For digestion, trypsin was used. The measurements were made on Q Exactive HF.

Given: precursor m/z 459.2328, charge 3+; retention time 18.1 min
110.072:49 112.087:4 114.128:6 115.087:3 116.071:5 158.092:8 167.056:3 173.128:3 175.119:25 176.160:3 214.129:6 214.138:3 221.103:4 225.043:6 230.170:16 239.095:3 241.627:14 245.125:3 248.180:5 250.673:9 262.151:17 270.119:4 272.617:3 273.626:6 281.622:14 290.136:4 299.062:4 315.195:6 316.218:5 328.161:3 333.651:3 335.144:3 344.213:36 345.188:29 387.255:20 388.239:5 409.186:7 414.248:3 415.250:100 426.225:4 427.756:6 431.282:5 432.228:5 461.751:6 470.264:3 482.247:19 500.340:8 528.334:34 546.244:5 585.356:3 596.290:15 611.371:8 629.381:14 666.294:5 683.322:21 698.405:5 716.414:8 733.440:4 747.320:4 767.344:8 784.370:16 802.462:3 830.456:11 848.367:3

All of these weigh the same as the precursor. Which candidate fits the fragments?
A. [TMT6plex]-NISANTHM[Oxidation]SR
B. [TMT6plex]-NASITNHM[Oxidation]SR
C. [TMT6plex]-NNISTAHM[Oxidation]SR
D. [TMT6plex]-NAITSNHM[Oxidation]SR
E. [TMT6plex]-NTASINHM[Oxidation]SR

Option D: [TMT6plex]-NAITSNHM[Oxidation]SR. Matched b and y ions per candidate: 7 for A, 9 for B, 7 for C, 13 for D and 8 for E.

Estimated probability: 0.99
Assignments:
H immonium: 110.072
R-17 immonium: 112.087
y1-17: 158.092
y1: 175.119
intact tag: 230.170
y4-64^2: 241.627
y2-17: 245.125
y2: 262.151
y4^2: 273.626
a1: 316.218
b1: 344.213
y3-64: 345.188
a2: 387.255
y3: 409.186
b2: 415.250
y4-64: 482.247
a3: 500.340
b3: 528.334
y4: 546.244
y5-64: 596.290
b4-18: 611.371
b4: 629.381
y6-64: 683.322
b5-18: 698.405
b5: 716.414
y6: 747.320
y7-64: 784.370
a6: 802.462
b6: 830.456
y7: 848.367